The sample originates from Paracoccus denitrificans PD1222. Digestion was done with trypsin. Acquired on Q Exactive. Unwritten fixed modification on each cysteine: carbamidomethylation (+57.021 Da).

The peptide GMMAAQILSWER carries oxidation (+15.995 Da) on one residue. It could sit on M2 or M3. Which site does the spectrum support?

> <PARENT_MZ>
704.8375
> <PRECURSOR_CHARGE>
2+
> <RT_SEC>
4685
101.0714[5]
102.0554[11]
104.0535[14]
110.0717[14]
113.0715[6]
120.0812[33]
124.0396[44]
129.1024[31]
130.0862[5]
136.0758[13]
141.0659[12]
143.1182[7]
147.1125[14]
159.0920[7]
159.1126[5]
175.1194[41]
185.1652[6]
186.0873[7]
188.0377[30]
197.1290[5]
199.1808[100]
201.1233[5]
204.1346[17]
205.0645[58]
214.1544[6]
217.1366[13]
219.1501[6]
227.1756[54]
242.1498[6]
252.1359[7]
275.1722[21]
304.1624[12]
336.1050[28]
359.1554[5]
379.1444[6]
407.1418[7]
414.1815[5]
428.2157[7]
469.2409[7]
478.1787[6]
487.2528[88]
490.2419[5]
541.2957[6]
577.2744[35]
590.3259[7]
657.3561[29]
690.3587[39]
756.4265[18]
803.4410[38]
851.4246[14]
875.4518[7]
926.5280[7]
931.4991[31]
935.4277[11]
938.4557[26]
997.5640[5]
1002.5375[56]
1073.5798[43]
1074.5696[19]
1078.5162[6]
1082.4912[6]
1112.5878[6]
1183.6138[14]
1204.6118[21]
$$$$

The modification resides on M2; written in full, GM(ox)MAAQILSWER. Agreement with b2 at 205.0645 and y10 at 1204.6118 is found for M2 but not for M3.

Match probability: 99%
Peak labels:
101.0714,Q immonium
102.0554,E immonium
104.0535,M immonium
141.0659,b2-64
159.0920,W immonium
175.1194,y1
205.0645,b2
304.1624,y2
336.1050,b3
379.1444,a4
407.1418,b4
414.1815,b5-64
478.1787,b5
490.2419,y3
577.2744,y4
690.3587,y5
803.4410,y6
931.4991,y7
1002.5375,y8
1073.5798,y9
1204.6118,y10